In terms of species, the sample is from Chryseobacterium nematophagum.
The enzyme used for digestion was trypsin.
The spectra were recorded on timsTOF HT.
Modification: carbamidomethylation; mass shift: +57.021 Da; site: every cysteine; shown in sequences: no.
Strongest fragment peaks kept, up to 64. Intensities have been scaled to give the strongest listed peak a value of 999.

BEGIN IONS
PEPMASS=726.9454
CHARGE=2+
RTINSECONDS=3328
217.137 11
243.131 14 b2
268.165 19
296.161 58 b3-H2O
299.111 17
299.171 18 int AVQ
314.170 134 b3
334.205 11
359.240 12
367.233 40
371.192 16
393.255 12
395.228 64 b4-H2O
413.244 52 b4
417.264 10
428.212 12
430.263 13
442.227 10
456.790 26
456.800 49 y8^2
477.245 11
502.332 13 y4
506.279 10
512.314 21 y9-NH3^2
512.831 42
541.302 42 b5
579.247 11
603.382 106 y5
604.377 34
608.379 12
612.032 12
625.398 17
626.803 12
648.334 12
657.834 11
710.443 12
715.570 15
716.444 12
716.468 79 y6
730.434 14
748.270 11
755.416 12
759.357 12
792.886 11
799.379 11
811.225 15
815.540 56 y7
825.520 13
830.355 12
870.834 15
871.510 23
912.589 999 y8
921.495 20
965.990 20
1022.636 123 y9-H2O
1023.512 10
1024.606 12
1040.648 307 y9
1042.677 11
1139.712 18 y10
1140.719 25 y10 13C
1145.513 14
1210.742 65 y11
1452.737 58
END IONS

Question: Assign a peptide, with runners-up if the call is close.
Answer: EIAVQPVITTILR
Match confidence: 0.99
Other possibilities: nothing close

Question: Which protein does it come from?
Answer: Uracil phosphoribosyltransferase (D1632_05970, A0A3M7LDV5), residues 69 to 81.

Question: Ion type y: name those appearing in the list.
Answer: y4, y5, y6, y7, y8, y9, y10 and y11.

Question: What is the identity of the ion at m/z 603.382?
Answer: Ion: y5. m/z: 603.382. Corresponds to the last 5 residues (TTILR), charge 1+.

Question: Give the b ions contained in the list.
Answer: b2, b3, b4 and b5.